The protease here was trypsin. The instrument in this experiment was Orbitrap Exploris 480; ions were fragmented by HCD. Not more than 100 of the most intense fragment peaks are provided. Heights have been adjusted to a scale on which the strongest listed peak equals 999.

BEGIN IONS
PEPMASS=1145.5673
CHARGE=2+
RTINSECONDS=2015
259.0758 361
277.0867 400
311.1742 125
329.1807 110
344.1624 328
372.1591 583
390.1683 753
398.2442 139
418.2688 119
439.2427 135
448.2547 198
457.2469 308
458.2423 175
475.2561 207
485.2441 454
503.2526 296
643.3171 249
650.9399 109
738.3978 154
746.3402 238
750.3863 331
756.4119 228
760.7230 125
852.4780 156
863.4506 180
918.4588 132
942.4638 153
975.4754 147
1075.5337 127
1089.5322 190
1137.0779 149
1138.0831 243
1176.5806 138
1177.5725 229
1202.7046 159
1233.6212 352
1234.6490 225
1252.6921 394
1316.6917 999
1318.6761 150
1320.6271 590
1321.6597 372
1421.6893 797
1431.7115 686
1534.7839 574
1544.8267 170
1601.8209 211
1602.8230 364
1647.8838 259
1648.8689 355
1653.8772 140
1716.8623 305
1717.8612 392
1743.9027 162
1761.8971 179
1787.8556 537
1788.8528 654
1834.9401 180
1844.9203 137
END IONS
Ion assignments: 418.2688 y4; 750.3863 y7 +NAM(+15.99); 863.4506 y8 +L; 1316.6917 y12; 1431.7115 y13 +D; 1544.8267 y14 +I; 1601.8209 y15 +G; 1716.8623 y16 +D; 1787.8556 y17 +A; 277.0867 b2 +EM(+15.99); 390.1683 b3 +L; 503.2526 b4 +I; 746.3402 b7 +ADG; 1252.6921 y12-CH4SO; 942.4638 y18-NH3^2; 259.0758 b2-H2O; 372.1591 b3-H2O; 485.2441 b4-H2O; 475.2561 a4; 1137.0779 p-NH3^2; 1602.8230 y15 iso1; 1717.8612 y16 iso1; 1788.8528 y17 iso1
Leading candidate: EM(+15.99)LIADGIDPNELLNAM(+15.99)AVTK
Estimated probability: 99%
Formula: C97H164N24O35S2
Theoretical neutral mass: 2289.1232 Da
Error: -1.4 ppm
Explained intensity: 52%
Backbone bonds with an ion: 11 of 20
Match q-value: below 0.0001
Stretches of unproven order: E1-M2, P10-L13, N15-M17, A18-K21